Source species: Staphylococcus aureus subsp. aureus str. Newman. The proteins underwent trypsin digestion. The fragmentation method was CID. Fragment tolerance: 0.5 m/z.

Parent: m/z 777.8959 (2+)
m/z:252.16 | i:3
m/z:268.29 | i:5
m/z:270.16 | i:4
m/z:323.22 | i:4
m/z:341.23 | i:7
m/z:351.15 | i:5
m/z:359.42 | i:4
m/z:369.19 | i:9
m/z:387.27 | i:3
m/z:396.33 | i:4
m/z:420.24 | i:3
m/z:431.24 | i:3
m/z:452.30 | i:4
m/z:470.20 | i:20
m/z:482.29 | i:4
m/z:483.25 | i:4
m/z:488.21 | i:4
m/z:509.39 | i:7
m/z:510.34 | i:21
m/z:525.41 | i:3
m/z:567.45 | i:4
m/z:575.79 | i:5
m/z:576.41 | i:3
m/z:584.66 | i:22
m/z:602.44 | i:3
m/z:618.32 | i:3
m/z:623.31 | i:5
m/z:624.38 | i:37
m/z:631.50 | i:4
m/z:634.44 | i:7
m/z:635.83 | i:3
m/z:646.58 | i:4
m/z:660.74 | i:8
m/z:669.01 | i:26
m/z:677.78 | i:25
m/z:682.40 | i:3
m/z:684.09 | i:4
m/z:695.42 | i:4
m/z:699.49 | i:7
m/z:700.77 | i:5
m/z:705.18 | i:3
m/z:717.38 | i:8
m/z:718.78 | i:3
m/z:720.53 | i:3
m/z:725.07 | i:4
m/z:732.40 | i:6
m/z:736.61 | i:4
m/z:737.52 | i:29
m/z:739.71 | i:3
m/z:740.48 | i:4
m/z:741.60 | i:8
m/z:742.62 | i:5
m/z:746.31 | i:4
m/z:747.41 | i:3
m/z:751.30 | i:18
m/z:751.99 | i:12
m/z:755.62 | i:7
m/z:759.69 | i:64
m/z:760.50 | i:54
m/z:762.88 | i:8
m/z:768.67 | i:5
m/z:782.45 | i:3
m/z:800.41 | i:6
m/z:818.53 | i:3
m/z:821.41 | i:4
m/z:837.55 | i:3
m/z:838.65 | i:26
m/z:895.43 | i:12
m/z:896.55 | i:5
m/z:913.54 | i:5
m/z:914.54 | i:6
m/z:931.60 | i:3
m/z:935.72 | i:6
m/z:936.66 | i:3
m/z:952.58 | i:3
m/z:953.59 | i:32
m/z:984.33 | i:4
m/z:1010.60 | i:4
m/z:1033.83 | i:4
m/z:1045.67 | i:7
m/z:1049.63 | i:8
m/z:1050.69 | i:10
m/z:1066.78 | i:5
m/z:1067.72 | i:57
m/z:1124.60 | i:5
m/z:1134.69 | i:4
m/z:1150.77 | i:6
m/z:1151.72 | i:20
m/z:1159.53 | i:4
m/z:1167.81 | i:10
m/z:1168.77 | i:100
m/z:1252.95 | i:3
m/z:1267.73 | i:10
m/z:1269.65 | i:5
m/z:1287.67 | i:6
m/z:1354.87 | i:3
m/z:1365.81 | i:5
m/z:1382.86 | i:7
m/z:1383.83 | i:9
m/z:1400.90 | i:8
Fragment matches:
y10: 1168.77
y9: 1067.72
y5: 624.38
y8: 953.59
y6: 737.52
y12-H2O 2+: 669.01
y7: 838.65
y12 2+: 677.78
y4: 510.34
b5-H2O: 470.20
y10-NH3: 1151.72
y11: 1267.73
y9-NH3: 1050.69
b4-H2O: 369.19
b13-NH3: 1383.83
b13: 1400.90
b7: 717.38
y9-H2O: 1049.63
b7-H2O: 699.49
b13-H2O: 1382.86
b10: 1045.67
b8-H2O: 800.41
b9-NH3: 914.54
b12: 1287.67
b12-H2O: 1269.65
b9-H2O: 913.54
y2: 268.29
b11: 1159.53
b5: 488.21
y3: 396.33
b3-H2O: 270.16
b9: 931.60
y12: 1354.87
y6-NH3: 720.53
b8: 818.53
b6: 602.44
b4: 387.27
Candidates, best first:
- EASVTNDTLNNQIK(+8) (prob. 0.99)
Modifications: a heavy SILAC label on K14
Chemical formula: C57[13C]6H107N17[15N]2O26
Calculated monoisotopic mass: 1553.7777 Da
Precursor error: -0.3 ppm
Explained intensity: 55%
Bonds covered: 12 of 13
Species: Staphylococcus aureus
Residues the ladder does not order: E1-A2